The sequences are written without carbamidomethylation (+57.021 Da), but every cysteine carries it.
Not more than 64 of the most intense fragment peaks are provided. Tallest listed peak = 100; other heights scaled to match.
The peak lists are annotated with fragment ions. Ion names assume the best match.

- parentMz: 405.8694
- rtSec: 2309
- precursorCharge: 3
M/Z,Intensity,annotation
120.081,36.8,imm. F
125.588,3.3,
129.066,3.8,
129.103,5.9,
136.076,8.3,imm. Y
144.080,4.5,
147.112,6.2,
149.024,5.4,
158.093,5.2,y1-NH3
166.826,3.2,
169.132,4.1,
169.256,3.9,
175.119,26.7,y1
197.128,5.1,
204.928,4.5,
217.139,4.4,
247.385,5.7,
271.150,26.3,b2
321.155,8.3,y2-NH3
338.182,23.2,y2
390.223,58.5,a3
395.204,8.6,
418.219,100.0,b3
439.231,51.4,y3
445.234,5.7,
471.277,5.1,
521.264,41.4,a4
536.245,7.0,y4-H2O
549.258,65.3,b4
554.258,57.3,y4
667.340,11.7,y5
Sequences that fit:
* RNFMIDTYR [99%]
Modified residues: none | Formula: C53H82N16O15S | Theoretical neutral mass: 1214.5866 Da | Bonds covered: 7 of 8 | Order not fixed by the main ion series: R1-N2

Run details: The sample derives from Homo sapiens. Which fragmentation method? HCD.